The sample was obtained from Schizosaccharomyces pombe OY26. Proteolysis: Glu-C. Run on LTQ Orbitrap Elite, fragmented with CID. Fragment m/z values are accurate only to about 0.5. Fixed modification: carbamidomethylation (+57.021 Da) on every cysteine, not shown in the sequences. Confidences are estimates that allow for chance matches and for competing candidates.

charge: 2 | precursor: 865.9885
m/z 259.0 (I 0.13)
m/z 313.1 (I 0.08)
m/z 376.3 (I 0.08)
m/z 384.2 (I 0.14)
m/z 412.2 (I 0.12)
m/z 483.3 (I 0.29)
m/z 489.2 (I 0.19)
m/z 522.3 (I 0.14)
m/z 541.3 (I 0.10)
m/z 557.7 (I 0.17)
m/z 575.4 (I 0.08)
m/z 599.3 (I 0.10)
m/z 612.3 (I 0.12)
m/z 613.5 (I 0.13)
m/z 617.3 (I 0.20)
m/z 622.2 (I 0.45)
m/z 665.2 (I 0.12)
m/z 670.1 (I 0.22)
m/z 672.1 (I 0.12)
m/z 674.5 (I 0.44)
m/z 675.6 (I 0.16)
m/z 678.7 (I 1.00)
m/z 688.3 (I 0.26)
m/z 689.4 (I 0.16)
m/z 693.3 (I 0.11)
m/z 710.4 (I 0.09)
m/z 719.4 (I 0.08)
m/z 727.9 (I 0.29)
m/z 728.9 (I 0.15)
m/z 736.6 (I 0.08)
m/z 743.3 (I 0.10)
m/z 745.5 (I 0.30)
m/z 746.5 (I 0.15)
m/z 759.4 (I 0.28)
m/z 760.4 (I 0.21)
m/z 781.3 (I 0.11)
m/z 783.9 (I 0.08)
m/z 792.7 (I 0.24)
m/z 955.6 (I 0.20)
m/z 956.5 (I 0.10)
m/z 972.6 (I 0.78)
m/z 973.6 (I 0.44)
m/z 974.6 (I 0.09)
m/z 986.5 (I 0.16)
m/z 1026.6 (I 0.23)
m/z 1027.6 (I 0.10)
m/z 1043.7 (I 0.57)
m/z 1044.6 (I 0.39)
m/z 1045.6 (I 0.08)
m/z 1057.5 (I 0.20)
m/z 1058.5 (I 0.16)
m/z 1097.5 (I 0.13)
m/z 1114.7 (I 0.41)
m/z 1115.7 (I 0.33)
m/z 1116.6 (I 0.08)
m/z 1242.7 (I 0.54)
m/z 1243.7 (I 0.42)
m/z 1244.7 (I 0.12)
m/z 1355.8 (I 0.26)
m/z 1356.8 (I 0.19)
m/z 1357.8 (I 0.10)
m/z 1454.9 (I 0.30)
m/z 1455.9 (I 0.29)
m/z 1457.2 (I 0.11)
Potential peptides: {"VIAKYVANIAAQLVEE": "very high, 99%"}
Calculated mass: 1729.9614 Da | Intensity explained: 75% | Backbone bonds with an ion: 10 of 15 | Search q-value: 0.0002 | Taxon: Schizosaccharomyces pombe | Measured neutral mass: 1729.962 Da | Order not fixed by the main ion series: V1-K4, N8-I9
Peak annotations:
m/z 259.0 (I 0.13) (y2-H2O)
m/z 313.1 (I 0.08) (unassigned)
m/z 376.3 (I 0.08) (y3)
m/z 384.2 (I 0.14) (unassigned)
m/z 412.2 (I 0.12) (b4)
m/z 483.3 (I 0.29) (unassigned)
m/z 489.2 (I 0.19) (y4)
m/z 522.3 (I 0.14) (b10^2)
m/z 541.3 (I 0.10) (unassigned)
m/z 557.7 (I 0.17) (unassigned)
m/z 575.4 (I 0.08) (b5)
m/z 599.3 (I 0.10) (y5-H2O)
m/z 612.3 (I 0.12) (unassigned)
m/z 613.5 (I 0.13) (unassigned)
m/z 617.3 (I 0.20) (y5)
m/z 622.2 (I 0.45) (b12^2)
m/z 665.2 (I 0.12) (unassigned)
m/z 670.1 (I 0.22) (unassigned)
m/z 672.1 (I 0.12) (unassigned)
m/z 674.5 (I 0.44) (b6)
m/z 675.6 (I 0.16) (b6 13C)
m/z 678.7 (I 1.00) (b13^2)
m/z 688.3 (I 0.26) (y6)
m/z 689.4 (I 0.16) (y6 13C)
m/z 693.3 (I 0.11) (unassigned)
m/z 710.4 (I 0.09) (unassigned)
m/z 719.4 (I 0.08) (unassigned)
m/z 727.9 (I 0.29) (b14^2)
m/z 728.9 (I 0.15) (unassigned)
m/z 736.6 (I 0.08) (unassigned)
m/z 743.3 (I 0.10) (unassigned)
m/z 745.5 (I 0.30) (b7)
m/z 746.5 (I 0.15) (b7 13C)
m/z 759.4 (I 0.28) (y7)
m/z 760.4 (I 0.21) (unassigned)
m/z 781.3 (I 0.11) (unassigned)
m/z 783.9 (I 0.08) (unassigned)
m/z 792.7 (I 0.24) (unassigned)
m/z 955.6 (I 0.20) (b9-NH3)
m/z 956.5 (I 0.10) (b9-NH3 13C)
m/z 972.6 (I 0.78) (b9)
m/z 973.6 (I 0.44) (b9 13C)
m/z 974.6 (I 0.09) (unassigned)
m/z 986.5 (I 0.16) (y9)
m/z 1026.6 (I 0.23) (b10-NH3)
m/z 1027.6 (I 0.10) (b10-NH3 13C)
m/z 1043.7 (I 0.57) (b10)
m/z 1044.6 (I 0.39) (b10 13C)
m/z 1045.6 (I 0.08) (unassigned)
m/z 1057.5 (I 0.20) (y10)
m/z 1058.5 (I 0.16) (y10 13C)
m/z 1097.5 (I 0.13) (unassigned)
m/z 1114.7 (I 0.41) (b11)
m/z 1115.7 (I 0.33) (b11 13C)
m/z 1116.6 (I 0.08) (unassigned)
m/z 1242.7 (I 0.54) (b12)
m/z 1243.7 (I 0.42) (b12 13C)
m/z 1244.7 (I 0.12) (unassigned)
m/z 1355.8 (I 0.26) (b13)
m/z 1356.8 (I 0.19) (b13 13C)
m/z 1357.8 (I 0.10) (unassigned)
m/z 1454.9 (I 0.30) (b14)
m/z 1455.9 (I 0.29) (b14 13C)
m/z 1457.2 (I 0.11) (unassigned)